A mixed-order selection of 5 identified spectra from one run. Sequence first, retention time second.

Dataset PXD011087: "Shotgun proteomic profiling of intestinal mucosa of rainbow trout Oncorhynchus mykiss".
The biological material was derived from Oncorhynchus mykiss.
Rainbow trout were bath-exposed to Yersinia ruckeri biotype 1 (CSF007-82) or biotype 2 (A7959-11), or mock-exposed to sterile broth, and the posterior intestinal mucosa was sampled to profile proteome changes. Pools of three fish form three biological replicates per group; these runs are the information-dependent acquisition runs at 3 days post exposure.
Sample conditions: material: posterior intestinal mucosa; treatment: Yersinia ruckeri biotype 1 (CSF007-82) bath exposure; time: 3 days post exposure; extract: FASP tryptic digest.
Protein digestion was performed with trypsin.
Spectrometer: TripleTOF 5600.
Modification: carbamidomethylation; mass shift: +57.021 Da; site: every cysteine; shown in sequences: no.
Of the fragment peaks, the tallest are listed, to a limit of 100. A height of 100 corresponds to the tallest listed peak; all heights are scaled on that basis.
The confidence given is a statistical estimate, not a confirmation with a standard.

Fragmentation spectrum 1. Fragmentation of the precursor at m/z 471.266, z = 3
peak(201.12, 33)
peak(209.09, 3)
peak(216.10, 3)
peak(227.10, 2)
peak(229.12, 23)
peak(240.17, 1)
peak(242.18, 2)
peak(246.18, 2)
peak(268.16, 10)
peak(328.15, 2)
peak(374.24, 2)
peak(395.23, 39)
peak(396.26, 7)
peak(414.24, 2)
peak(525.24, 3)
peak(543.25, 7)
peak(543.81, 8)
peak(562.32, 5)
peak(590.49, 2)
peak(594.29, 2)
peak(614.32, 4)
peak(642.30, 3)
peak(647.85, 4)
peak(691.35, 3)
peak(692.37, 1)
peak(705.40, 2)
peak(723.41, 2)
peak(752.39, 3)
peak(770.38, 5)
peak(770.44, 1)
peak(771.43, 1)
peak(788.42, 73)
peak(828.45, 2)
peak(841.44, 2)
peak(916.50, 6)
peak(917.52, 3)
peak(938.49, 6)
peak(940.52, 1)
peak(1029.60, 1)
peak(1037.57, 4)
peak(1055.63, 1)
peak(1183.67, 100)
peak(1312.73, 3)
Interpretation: VEPGLKPETSQVK 99%
Ion assignments:
mz,ion
246.18,y2
374.24,y3
562.32,y5
691.35,y6
788.42,y7
916.50,y8
1029.60,y9
543.81,y10++
1183.67,y11
395.23,y11+++
1312.73,y12
229.12,b2
647.85,y12-H2O++
201.12,a2
227.10,int. EP
242.18,int. LK
268.16,int. PGL
396.26,int. PGLK
543.25,int. PETSQ
Elution time: 27.3 minutes

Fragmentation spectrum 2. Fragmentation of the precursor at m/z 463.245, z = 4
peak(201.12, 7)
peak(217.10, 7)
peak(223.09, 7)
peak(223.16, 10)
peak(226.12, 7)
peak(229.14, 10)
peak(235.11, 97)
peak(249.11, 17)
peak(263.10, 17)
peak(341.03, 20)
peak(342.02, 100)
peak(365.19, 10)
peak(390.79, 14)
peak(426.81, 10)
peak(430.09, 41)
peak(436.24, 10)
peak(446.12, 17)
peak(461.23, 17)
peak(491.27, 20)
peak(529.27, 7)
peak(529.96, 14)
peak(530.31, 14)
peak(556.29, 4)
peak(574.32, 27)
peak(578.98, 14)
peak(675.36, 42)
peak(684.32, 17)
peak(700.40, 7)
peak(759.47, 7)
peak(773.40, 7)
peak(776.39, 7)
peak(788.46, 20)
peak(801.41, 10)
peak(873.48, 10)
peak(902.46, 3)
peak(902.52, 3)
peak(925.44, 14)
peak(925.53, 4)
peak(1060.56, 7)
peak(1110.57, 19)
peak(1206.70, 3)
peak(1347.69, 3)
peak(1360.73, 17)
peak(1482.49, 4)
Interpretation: DFVQHLANHLTLAQDK 99%
Ion assignments:
mz,ion
461.23,y4
574.32,y5
675.36,y6
788.46,y7
1360.73,y12
529.96,y14+++
578.98,y15+++
263.10,b2
925.44,b8
235.11,a2
365.19,int. VQH
Elution time: 55.8 minutes

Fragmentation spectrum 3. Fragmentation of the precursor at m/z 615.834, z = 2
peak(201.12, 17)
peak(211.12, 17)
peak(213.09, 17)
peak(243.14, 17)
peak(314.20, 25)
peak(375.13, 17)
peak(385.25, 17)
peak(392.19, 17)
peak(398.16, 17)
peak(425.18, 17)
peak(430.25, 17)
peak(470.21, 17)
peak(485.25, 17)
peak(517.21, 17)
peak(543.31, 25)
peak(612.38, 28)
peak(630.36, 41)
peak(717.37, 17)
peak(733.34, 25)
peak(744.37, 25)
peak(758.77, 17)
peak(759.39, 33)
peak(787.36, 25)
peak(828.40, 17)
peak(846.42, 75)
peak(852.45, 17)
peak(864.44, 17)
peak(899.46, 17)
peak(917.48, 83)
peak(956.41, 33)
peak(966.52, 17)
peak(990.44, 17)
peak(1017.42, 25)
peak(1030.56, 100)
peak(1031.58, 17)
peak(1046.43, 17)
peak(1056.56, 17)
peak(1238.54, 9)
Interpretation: TVLASESLASPR 99%
Ion assignments:
mz,ion
630.36,y6
759.39,y7
846.42,y8
917.48,y9
1030.56,y10
201.12,b2
314.20,b3
385.25,b4
1056.56,b11
899.46,y9-H2O
Elution time: 40.0 minutes

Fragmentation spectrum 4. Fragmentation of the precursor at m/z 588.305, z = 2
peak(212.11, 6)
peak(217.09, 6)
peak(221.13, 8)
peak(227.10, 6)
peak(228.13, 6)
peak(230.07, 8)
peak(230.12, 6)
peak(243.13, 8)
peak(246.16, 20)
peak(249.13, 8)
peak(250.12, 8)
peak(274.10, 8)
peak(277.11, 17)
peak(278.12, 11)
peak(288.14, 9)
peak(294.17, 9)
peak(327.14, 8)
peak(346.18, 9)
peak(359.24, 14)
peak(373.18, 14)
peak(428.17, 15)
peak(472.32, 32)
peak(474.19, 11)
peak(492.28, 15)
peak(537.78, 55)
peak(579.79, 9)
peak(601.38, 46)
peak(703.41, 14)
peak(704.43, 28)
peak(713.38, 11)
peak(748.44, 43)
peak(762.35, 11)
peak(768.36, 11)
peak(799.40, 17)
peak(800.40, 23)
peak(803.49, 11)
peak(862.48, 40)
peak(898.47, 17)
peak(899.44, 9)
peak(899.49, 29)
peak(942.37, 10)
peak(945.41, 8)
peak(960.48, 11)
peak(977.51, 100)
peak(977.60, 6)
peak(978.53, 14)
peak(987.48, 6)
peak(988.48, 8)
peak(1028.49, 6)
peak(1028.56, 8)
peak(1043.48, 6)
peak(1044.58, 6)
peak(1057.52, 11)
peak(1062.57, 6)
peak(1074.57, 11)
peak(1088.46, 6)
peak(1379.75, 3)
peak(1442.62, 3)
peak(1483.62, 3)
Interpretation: TPDNFELLAR 99%
Ion assignments:
mz,ion
359.24,y3
472.32,y4
601.38,y5
748.44,y6
862.48,y7
977.51,y8
1074.57,y9
537.78,y9++
428.17,b4
960.48,y8-NH3
1057.52,y9-NH3
579.79,prec-NH3++
243.13,int. EL
Elution time: 55.1 minutes

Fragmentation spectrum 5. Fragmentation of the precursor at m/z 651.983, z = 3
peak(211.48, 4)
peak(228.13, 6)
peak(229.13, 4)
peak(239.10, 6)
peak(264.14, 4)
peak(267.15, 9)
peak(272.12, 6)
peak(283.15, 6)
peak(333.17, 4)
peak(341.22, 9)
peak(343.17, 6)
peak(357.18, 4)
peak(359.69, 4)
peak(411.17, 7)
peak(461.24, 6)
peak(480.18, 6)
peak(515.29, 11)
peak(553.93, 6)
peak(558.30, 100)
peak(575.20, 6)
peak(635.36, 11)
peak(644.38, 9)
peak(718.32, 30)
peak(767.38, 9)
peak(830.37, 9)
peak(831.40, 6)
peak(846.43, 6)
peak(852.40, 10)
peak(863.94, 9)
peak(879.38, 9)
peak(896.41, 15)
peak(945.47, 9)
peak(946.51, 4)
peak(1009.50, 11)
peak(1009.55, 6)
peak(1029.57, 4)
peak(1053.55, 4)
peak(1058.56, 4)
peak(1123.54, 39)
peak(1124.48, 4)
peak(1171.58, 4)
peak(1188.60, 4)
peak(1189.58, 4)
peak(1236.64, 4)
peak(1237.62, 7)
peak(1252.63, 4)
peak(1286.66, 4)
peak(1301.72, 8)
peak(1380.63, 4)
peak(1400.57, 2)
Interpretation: NLDTSHVELNICPANTR 99%
Ion assignments:
mz,ion
461.24,y4
558.30,y5
718.32,y6
831.40,y7
945.47,y8
1286.66,y11
228.13,b2
767.38,b7
896.41,b8
1009.50,b9
1123.54,b10
1236.64,b11
879.38,b8-NH3
341.22,int. LNI
Elution time: 48.9 minutes